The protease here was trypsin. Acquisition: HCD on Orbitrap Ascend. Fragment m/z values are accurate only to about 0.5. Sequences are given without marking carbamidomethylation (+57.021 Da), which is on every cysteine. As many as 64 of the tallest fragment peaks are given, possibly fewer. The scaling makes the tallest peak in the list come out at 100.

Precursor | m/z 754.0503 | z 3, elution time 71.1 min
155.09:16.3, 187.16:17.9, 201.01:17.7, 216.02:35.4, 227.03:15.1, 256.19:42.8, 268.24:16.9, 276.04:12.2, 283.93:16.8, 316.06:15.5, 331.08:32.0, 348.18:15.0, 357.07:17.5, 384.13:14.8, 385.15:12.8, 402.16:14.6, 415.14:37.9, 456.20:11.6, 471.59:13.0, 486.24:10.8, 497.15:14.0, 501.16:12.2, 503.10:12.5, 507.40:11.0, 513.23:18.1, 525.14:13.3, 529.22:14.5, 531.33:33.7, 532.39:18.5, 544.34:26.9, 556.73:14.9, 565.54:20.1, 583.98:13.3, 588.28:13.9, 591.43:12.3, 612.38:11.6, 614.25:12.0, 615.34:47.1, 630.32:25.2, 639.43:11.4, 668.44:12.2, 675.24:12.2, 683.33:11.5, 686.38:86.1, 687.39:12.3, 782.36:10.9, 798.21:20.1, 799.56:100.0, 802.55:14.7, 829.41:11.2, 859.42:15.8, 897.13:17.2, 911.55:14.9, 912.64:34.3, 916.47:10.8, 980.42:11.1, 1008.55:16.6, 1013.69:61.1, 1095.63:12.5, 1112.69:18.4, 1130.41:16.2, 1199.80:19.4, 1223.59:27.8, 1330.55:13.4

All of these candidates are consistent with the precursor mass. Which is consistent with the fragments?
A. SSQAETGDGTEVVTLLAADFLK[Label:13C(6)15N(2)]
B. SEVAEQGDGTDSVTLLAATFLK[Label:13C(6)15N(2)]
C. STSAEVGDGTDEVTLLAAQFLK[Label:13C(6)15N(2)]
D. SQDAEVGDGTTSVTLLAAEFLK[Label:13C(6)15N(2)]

D fits best. Matched b and y ions: 5 for A, 4 for B, 9 for C and 20 for D.

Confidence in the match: high
Peak identities: 155.09 is y1, 216.02 is b2, 268.24 is y2, 331.08 is b3, 384.13 is b4-H2O, 402.16 is b4, 415.14 is y3, 507.40 is y9++, 513.23 is b5-H2O, 531.33 is b5 or b11++, 544.34 is y4, 612.38 is b6-H2O, 615.34 is y5, 630.32 is b6, 668.44 is y6-H2O, 675.24 is b14++, 686.38 is y6, 799.56 is y7, 859.42 is b9, 912.64 is y8, 1013.69 is y9, 1095.63 is y10-NH3, 1112.69 is y10, 1199.80 is y11